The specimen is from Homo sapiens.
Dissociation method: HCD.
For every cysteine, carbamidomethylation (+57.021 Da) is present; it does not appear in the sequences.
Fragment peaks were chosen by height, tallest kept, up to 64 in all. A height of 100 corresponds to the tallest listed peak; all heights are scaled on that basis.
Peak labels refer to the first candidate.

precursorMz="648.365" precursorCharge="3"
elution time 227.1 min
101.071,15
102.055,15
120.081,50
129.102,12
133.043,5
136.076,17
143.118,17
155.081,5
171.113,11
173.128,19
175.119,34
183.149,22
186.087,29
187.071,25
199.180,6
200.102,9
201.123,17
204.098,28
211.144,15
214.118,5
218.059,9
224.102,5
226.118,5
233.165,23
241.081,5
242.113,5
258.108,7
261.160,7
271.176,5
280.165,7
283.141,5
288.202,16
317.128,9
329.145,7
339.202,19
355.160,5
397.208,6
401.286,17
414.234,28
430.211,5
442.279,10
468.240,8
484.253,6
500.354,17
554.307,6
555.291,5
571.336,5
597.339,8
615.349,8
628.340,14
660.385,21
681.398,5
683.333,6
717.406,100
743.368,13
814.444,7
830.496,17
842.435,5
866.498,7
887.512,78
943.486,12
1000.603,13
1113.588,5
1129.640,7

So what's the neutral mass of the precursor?
That works out to 1942.073 Da: (m/z − 1.00728) × 3.

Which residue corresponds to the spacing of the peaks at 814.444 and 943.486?
That is a gap of 129.042, so it matches glutamate (E) (residue mass 129.043).

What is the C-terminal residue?
Arginine, written R.

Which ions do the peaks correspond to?
* 175.12 = y1+
* 288.20 = y2+
* 401.29 = y3+
* 500.35 = y4+
* 660.39 = y5+
* 717.41 = y6+
* 830.50 = y7+
* 887.51 = y8+
* 1000.60 = y9+
* 1129.64 = y10+
* 261.16 = b2+
* 615.35 = b6+
* 814.44 = b8+
* 943.49 = b9+
* 1113.59 = b11+
* 271.18 = y2-NH3+
* 484.25 = b5-H2O+
* 597.34 = b6-H2O+
* 233.17 = a2+
* 143.12 = int(LG-CO)
* 155.08 = int(GP)
* 171.11 = int(LG)
* 173.13 = int(SL-CO)
* 200.10 = int(AQ)
* 201.12 = int(SL)
* 218.06 = int(GC)
* 224.10 = int(GPS-H2O)
* 242.11 = int(GPS)
* 258.11 = int(QE)
* 317.13 = int(GCV)
* 329.15 = int(AQE)
* 430.21 = int(LGCV)
* 101.07 = imm. Q
* 102.06 = imm. E
* 120.08 = imm. F
* 133.04 = imm. C(cam)

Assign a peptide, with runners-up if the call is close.
LFGPSLAQELGLGCVLIR
Posterior probability: 99%

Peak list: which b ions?
b2, b6, b8, b9 and b11.